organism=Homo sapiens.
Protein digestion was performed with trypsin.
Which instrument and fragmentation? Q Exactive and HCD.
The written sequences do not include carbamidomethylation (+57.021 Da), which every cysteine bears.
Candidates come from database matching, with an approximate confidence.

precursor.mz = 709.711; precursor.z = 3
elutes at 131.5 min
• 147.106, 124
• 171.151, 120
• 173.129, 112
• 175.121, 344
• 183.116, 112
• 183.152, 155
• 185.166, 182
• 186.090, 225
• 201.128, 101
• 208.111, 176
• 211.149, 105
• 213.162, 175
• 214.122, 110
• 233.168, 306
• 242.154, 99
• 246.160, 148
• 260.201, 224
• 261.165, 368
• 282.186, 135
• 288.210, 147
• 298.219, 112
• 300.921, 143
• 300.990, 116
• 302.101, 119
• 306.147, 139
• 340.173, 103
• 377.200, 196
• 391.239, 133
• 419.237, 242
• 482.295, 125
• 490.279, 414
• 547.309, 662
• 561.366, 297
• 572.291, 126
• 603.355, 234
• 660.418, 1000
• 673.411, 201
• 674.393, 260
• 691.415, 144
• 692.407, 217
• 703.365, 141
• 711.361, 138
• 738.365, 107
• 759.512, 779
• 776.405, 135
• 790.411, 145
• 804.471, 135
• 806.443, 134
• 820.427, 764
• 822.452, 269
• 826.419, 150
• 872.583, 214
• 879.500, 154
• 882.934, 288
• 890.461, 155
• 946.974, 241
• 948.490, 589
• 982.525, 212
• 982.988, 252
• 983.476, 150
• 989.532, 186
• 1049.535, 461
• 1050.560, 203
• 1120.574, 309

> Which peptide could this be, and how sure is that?
* QPPLALAMGQATQCLGLMAR [0.99]

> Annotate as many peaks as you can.
175.121 = y1, 246.160 = y2, 377.200 = y3, 547.309 = y5, 820.427 = y7, 948.490 = y8, 1049.535 = y9, 1120.574 = y10, 691.415 = b7, 208.111 = b2-H2O, 306.147 = b3-NH3, 419.237 = b4-NH3, 603.355 = b6-NH3, 673.411 = b7-H2O, 674.393 = b7-NH3, 989.532 = b10-H2O, 282.186 = PLA internal

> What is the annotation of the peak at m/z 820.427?
m/z 820.427 is labelled y7, which refers to the last 7 residues (CLGLMAR), charge 1+.

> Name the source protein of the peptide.
Ran-binding protein 9 (RANBP9, Q96S59), residues 694 to 713.

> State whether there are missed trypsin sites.
Zero missed sites.